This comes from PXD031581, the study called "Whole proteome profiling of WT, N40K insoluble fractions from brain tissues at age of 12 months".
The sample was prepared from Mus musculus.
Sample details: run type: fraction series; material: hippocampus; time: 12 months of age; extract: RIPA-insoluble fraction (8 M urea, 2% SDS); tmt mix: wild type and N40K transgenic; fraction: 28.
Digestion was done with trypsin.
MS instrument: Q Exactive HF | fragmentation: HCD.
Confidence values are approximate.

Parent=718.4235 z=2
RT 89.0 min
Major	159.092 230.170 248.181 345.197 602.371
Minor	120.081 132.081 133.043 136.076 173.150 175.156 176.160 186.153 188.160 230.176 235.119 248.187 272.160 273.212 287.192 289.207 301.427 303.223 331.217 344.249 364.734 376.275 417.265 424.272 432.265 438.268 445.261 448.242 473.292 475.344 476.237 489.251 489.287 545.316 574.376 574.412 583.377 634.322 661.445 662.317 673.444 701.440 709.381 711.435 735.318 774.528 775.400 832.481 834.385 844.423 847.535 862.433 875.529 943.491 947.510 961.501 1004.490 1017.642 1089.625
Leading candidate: [TMT6plex]-DMWLSVVK[TMT6plex]
How sure: confident
Also possible: none close
Molecular formula: C61[13C]8H112N12[15N]2O16S | Theoretical neutral mass: 1434.8311 Da | Mass error: +1.0 ppm | Backbone bonds with an ion: 7 of 7 | Protein: Monoacylglycerol lipase ABHD6 (Abhd6, Q8R2Y0) | Location: 85-92 | Protein's organism: Mus musculus | Precursor neutral mass: 1434.832 Da
Fragment matches:
159.092 Imm-W
230.170 cleaved tag
345.197 b1
376.275 y1
448.242 a2
475.344 y2
476.237 b2
574.412 y3
634.322 a3
661.445 y4
662.317 b3
774.528 y5
775.400 b4
844.423 b5-H2O
862.433 b5
943.491 b6-H2O
961.501 b6